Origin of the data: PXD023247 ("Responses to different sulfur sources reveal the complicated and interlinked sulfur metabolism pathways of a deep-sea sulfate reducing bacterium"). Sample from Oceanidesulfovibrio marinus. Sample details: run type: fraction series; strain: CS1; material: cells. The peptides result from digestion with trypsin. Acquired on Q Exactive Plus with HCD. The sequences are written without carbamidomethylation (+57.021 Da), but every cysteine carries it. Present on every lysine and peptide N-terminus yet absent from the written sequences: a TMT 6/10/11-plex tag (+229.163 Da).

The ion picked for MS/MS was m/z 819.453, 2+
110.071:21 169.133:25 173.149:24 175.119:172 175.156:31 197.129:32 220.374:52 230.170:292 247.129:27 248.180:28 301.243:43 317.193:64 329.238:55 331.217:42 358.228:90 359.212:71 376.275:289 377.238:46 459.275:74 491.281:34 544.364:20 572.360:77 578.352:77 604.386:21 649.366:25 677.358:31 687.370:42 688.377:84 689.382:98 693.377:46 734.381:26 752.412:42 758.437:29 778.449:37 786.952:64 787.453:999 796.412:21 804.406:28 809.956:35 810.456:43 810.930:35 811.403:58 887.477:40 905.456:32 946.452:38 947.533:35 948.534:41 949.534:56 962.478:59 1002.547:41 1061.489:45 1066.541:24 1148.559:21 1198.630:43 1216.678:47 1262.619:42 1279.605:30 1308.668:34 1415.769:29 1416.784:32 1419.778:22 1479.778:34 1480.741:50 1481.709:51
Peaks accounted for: 376.275 -> y1+, 604.386 -> y3+, 1066.541 -> y6+, 358.228 -> b1+, 459.275 -> b2+, 572.360 -> b3+, 758.437 -> b4+, 887.477 -> b5+, 1262.619 -> b8+, 1002.547 -> y6-CH4SO+, 1216.678 -> y8-CH4SO+, 1198.630 -> b8-CH4SO+, 544.364 -> a3+, 787.453 -> precursor-CH4SO++, 810.930 -> precursor-NH3++, 230.170 -> tag ion
Potential peptides:
  QTIWEM(+15.99)LDK (near certain)
Modifications: oxidation on M6
Elemental formula: C68[13C]8H122N14[15N]2O21S
Share of listed intensity explained: 50%
Backbone bonds with an ion: 7 of 8
Protein match: (Fe-S)-binding protein (DQK91_09065, A0A6P1ZGE9)
Location: 90-98
Species: Oceanidesulfovibrio marinus
Precursor neutral mass: 1636.891 Da